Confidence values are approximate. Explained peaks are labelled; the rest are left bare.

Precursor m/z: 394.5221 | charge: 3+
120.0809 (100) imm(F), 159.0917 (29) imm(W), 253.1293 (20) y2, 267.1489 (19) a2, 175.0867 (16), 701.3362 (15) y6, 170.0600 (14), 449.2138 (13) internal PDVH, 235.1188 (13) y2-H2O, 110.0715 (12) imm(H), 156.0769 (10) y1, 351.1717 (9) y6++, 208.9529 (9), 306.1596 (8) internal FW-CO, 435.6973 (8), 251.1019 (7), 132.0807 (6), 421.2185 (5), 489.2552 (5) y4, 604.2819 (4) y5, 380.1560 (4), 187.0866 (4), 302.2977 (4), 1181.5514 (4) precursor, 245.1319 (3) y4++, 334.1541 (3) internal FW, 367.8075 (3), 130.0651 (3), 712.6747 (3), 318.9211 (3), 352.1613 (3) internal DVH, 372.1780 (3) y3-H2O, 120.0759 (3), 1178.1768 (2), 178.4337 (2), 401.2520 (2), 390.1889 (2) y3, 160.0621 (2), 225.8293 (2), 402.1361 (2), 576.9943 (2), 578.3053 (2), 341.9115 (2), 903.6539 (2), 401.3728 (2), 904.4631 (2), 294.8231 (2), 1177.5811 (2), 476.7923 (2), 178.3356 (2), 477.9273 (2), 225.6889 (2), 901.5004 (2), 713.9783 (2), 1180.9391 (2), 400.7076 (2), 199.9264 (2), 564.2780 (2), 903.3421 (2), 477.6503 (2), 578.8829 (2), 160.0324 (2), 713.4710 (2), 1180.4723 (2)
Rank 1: FFWPDVHPH (99%)
PTMs: none
Elemental formula: C60H72N14O12
Precursor mass error: -0.8 ppm
Share of listed intensity explained: 64%
Bond coverage: 6 of 8
Source protein: Protein involved in Snf1 protein kinase complex assembly (A0A0F7SNU6)
Protein positions: 10-18
Taxon: Phaffia rhodozyma
Measured neutral mass: 1180.544 Da
Residues the ladder does not order: F1-W3

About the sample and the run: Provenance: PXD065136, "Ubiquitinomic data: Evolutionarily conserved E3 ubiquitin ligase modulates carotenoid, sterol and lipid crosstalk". In terms of species, the sample is from Phaffia rhodozyma. Sample details: strain: CBS 6938; material: cells; time: 12 h culture; extract: K-ε-GG ubiquitin remnant peptide enrichment. Enzymatic digestion was performed using trypsin. Spectra from Q Exactive HF-X, fragmentation method HCD.